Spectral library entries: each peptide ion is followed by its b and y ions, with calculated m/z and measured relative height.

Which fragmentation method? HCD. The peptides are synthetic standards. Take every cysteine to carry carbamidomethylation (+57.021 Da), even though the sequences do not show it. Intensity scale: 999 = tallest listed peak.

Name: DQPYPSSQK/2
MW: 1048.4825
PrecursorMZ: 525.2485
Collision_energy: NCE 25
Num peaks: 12
147.113 5 y1
244.093 478 b2
273.648 6 y5++
341.146 17 b3
362.203 6 y3
403.706 474 y7++
449.235 5 y4
467.735 7 y8++
504.209 14 b4
546.288 260 y5
709.352 46 y6
806.404 999 y7

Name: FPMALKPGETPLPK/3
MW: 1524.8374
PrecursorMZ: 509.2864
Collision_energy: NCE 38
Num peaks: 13
147.113 400 y1
244.166 999 y2
245.128 176 b2
419.737 108 y8++
447.206 46 b4
454.302 171 y4
483.785 106 y9++
555.350 72 y5
575.845 90 y11++
641.365 153 y12++
741.414 132 y7
838.467 805 y8
966.562 70 y9

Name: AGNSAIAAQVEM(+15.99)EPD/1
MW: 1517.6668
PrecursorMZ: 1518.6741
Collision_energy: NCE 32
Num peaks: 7
231.098 666 y2
330.141 429 b4
401.178 898 b5
514.262 751 b6
585.299 535 b7
656.336 999 b8
784.395 747 b9

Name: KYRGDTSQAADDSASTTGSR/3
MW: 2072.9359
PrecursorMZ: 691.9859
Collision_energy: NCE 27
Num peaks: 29
175.119 51 y1
319.172 120 y3
404.701 68 b7++
420.220 174 y4
468.730 461 b8++
504.249 956 b9++
521.268 283 y5
534.234 51 y11++
539.767 999 b10++
597.281 757 b11++
608.300 838 y6
620.315 132 b5
633.781 52 y13++
654.794 686 b12++
677.297 64 y14++
679.337 470 y7
698.310 397 b13++
721.363 53 b6
727.821 60 y15++
733.829 370 b14++
766.369 626 y8
777.345 183 b15++
881.396 578 y9
936.453 148 b8
973.428 63 y19++
996.423 892 y10
1007.490 134 b9
1067.460 440 y11
1138.497 173 y12

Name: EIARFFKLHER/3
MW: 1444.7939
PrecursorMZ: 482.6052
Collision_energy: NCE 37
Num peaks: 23
175.119 803 y1
221.114 438 y3++
243.134 37 b2
277.656 94 y4++
304.162 331 y2
341.703 26 y5++
415.238 21 y6++
441.220 999 y3
470.272 153 b4
488.772 44 y7++
503.298 36 b8++
554.305 848 y4
566.822 52 y8++
571.827 24 b9++
602.341 648 y9++
617.341 99 b5
636.348 48 b10++
658.883 209 y10++
682.399 226 y5
764.409 152 b6
829.468 81 y6
892.504 197 b7
976.536 78 y7